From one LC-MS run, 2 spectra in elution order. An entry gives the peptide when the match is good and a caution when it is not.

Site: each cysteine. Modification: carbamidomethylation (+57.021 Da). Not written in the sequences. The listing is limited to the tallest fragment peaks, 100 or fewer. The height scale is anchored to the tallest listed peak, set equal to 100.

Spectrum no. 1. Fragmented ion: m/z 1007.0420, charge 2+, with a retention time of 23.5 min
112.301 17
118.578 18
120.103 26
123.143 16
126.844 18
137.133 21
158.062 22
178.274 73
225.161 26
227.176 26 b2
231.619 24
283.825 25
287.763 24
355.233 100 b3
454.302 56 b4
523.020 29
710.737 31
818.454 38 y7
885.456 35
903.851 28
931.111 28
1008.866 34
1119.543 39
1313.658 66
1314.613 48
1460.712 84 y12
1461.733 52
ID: LIQVVFGHWDVVTCLAR
Posterior probability: 90%
Molecular formula: C93H145N25O23S
Matched intensity: 30%
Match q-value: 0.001
From protein: Lipopolysaccharide-responsive and beige-like anchor protein (Lrba, Q9ESE1)
Order not fixed by the main ion series: F6-D10, V11-R17

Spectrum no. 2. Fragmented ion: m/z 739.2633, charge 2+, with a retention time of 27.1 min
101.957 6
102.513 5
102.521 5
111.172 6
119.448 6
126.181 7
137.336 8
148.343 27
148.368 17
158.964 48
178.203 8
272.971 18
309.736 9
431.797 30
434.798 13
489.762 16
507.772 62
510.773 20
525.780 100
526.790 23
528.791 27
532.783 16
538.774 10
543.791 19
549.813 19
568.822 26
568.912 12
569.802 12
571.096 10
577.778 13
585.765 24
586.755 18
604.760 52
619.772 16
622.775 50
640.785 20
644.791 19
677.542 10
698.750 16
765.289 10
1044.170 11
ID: no confident match

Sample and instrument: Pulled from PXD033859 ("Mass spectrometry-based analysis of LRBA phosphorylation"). This one is from Mus musculus. Anti-Myc bead pull-down, SDS-PAGE gel band excision, reduction/alkylation, digestion with trypsin, chymotrypsin or elastase, C18 nanoLC, Orbitrap Fusion Lumos data-dependent MS/MS. Sample details: strain: HEK293T; extract: trypsin digest. Protease used: trypsin. Instrument for these spectra: Orbitrap Fusion Lumos.